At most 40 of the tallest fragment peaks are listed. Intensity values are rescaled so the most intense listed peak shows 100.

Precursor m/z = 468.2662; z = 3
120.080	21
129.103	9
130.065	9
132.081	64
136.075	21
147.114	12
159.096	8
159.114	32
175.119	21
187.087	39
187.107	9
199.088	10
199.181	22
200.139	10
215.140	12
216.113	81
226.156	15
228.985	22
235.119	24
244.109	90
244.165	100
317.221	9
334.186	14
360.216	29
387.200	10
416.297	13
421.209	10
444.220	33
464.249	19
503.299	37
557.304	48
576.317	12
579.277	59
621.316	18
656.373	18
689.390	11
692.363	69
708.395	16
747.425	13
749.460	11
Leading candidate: FVK(me)NPFVLGPDR
Est. probability: 0.85
PTMs: methylation on K3
Molecular formula: C67H103N17O16
Calculated monoisotopic mass: 1401.7769 Da
Error: -0.1 ppm
Bond coverage: 6 of 11
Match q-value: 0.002
Order taken from the database: F1-N4, P5-F6, P10-D11
Identified fragments: 175.12 y1+, 387.20 y3+, 444.22 y4+, 557.30 y5+, 656.37 y6+, 503.30 b4+, 747.43 b6+, 120.08 imm(F)

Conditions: Conditions of this sample: organism: Metallosphaera javensis; material: whole cells; treatment: none (host monoculture). Proteolytic enzyme: trypsin. Which instrument and fragmentation? Orbitrap Exploris 480 and HCD.